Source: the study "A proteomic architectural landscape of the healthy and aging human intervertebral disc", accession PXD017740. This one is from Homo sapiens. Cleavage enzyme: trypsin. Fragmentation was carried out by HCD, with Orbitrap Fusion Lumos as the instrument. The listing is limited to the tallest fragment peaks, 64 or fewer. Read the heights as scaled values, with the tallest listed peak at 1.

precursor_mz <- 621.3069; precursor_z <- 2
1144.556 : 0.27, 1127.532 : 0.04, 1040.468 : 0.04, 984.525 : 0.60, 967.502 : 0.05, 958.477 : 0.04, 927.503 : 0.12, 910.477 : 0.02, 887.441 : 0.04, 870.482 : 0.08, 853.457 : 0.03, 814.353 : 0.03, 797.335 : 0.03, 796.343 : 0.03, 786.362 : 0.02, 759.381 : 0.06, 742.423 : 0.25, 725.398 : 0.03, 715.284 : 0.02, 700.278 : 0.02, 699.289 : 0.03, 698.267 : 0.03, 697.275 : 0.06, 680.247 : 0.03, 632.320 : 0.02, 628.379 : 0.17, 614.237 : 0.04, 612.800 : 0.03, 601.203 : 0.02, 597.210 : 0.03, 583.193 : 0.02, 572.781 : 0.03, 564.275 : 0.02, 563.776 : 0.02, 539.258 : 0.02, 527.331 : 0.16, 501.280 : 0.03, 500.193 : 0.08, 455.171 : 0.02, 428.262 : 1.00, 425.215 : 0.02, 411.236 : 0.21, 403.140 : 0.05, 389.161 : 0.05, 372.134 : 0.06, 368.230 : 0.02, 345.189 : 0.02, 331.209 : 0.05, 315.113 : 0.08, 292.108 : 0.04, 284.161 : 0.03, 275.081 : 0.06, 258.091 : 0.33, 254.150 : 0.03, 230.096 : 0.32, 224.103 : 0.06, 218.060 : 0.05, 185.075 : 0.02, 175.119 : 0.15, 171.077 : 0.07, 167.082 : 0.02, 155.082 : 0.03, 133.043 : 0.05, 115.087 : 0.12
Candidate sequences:
- PC(+57.02)GGQNTVPGVR (prob. 99%)
PTMs: carbamidomethylation on C2 | Formula: C50H84N18O17S | Error: +0.8 ppm | Bonds covered: 10 of 11 | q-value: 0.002 | Species: Homo sapiens | Precursor neutral mass: 1240.599 Da | Order taken from the database: G10-V11
Assigned peaks: C(cam) immonium = 133.043 | internal PG = 155.082 | y1 = 175.119 | internal C(+57.02)G = 218.060 | a2 = 230.096 | internal VPG = 254.150 | b2 = 258.091 | internal C(+57.02)GG = 275.081 | b3 = 315.113 | y3 = 331.209 | b4 = 372.134 | internal C(+57.02)GGQ = 403.140 | y4-NH3 = 411.236 | y4 = 428.262 | b5 = 500.193 | y5 = 527.331 | y11-H2O²⁺ = 563.776 | y11-H2O²⁺+i = 564.275 | y11²⁺ = 572.781 | b6-NH3 = 597.210 | parent-NH3²⁺ = 612.800 | b6 = 614.237 | y6 = 628.379 | b7-H2O = 697.275 | b7 = 715.284 | y7-NH3 = 725.398 | y7 = 742.423 | a8 = 786.362 | b8-H2O = 796.343 | b8 = 814.353 | y8-NH3 = 853.457 | y8 = 870.482 | y9-NH3 = 910.477 | y9 = 927.503 | y10-NH3 = 967.502 | y10 = 984.525 | y11-NH3 = 1127.532 | y11 = 1144.556